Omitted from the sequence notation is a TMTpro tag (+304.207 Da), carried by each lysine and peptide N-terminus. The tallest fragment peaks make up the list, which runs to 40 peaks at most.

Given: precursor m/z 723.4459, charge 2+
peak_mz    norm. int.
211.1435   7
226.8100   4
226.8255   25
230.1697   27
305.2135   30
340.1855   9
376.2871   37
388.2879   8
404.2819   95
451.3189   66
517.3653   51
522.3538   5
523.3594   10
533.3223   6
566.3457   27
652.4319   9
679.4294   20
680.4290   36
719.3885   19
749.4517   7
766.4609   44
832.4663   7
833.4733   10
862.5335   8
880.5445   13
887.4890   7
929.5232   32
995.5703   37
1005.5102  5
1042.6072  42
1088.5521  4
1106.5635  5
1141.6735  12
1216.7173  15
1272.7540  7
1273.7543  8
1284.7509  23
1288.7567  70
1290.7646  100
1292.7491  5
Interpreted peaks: 305.21 -> intact tag | 376.29 -> a1 | 404.28 -> b1 | 451.32 -> y1 | 517.37 -> b2 | 566.35 -> y2 | 652.43 -> a3 | 679.43 -> y3 | 680.43 -> b3 | 749.45 -> b4-18 | 766.46 -> y4 | 862.53 -> b5-18 | 880.54 -> b5 | 929.52 -> y5 | 995.57 -> b6 | 1042.61 -> y6
Putative peptide: VLYSLDK, secure
Mods: only the fixed ones | Order not fixed by the main ion series: none

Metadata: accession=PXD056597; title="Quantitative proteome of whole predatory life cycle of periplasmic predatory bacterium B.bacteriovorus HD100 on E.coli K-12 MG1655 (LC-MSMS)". The sample derives from Bdellovibrio bacteriovorus HD100. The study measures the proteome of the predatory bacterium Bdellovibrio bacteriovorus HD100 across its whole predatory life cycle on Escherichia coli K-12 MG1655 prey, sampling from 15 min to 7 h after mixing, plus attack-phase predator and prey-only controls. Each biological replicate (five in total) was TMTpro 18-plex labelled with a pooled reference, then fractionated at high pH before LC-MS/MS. The protein sample was treated with trypsin for digestion. The spectra were recorded on Orbitrap Fusion Lumos.